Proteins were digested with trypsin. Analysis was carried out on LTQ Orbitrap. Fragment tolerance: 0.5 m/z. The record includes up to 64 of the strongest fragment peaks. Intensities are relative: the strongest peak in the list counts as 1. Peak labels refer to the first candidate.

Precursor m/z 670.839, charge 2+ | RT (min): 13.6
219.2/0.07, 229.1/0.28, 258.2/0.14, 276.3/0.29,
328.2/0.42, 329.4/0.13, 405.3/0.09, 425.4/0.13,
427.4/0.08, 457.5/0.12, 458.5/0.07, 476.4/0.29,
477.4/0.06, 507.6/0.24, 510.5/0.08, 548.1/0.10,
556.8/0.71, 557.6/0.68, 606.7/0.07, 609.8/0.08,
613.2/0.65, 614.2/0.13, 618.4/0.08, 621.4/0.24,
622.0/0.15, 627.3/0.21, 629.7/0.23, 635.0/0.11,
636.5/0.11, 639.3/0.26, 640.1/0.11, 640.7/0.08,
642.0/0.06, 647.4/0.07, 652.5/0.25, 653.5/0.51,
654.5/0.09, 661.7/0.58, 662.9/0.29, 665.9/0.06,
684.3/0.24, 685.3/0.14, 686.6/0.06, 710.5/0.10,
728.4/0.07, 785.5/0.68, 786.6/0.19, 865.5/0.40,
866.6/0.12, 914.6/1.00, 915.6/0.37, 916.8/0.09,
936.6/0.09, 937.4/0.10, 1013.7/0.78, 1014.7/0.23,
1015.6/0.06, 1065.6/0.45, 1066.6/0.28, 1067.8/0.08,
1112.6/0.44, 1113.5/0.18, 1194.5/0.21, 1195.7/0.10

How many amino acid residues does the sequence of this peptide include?
A total of 12 residues.

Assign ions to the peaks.
229.1: b2
258.2: y2-H2O
276.3: y2
328.2: b3
405.3: y3
427.4: b4
476.4: y4
477.4: y4 iso1
507.6: y9++
556.8: y10++
613.2: y5
614.2: y5 iso1
621.4: y11++
639.3: b6-H2O
661.7: prec-H2O++
684.3: y6
685.3: y6 iso1
710.5: b7-H2O
728.4: b7
785.5: y7
786.6: y7 iso1
865.5: b8
866.6: b8 iso1
914.6: y8
915.6: y8 iso1
936.6: b9
1013.7: y9
1014.7: y9 iso1
1065.6: b10
1066.6: b10 iso1
1112.6: y10
1113.5: y10 iso1
1194.5: b11
1195.7: b11 iso1

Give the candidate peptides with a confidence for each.
VEVVETAHAEEK, confident, 99%

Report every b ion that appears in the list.
b2, b3, b4, b7, b8, b9, b10 and b11.

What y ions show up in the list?
y2, y3, y4, y5, y6, y7, y8, y9, y10 and y11.

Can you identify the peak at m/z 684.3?
What appears at m/z 684.3 is y6, namely the last 6 residues (AHAEEK), charge 1+.